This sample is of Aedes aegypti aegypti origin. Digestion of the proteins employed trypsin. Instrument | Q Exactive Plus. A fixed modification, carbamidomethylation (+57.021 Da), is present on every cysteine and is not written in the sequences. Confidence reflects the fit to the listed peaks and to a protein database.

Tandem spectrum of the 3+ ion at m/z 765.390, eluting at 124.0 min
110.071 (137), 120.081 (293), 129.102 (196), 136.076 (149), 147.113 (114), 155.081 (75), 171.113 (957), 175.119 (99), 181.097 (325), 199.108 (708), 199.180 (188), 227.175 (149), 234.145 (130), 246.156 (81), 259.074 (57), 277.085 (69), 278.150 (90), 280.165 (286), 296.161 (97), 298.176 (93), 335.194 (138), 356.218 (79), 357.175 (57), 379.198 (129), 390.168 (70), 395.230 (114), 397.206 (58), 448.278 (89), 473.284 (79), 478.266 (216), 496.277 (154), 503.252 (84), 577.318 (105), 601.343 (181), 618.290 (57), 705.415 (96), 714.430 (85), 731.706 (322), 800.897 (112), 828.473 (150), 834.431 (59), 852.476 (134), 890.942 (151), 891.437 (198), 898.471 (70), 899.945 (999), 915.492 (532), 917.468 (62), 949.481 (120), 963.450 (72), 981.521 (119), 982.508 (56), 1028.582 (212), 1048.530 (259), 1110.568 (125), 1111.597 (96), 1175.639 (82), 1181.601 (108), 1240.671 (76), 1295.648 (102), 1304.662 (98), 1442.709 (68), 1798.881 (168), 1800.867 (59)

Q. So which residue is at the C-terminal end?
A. Residue: lysine (K).

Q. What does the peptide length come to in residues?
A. It has 21 residues.

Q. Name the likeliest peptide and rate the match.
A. TPPTVPTGTFNAEEFKELTSK
Certainty: 99%

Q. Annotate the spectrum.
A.
Imm-F: 120.081
y1-18: 129.102
y1: 147.113
a2: 171.113
b2-18: 181.097
b2: 199.108
y2: 234.145
b3-18: 278.150
PTV-18 internal: 280.165
b3: 296.161
PTV internal: 298.176
y3: 335.194
PTGT internal: 357.175
b4-18: 379.198
PPTV internal: 395.230
b4: 397.206
y4: 448.278
b5-18: 478.266
b5: 496.277
y5: 577.318
PTGTFN internal: 618.290
y6: 705.415
y20^3+: 731.706
y14^2+: 800.897
b9-18: 834.431
y7: 852.476
y16-18^2+: 890.942
y16-17^2+: 891.437
y16^2+: 899.945
y17^2+: 949.481
y8: 981.521
y19^2+: 1048.530
y9: 1110.568
y10: 1181.601
y11: 1295.648
y12: 1442.709
y16: 1798.881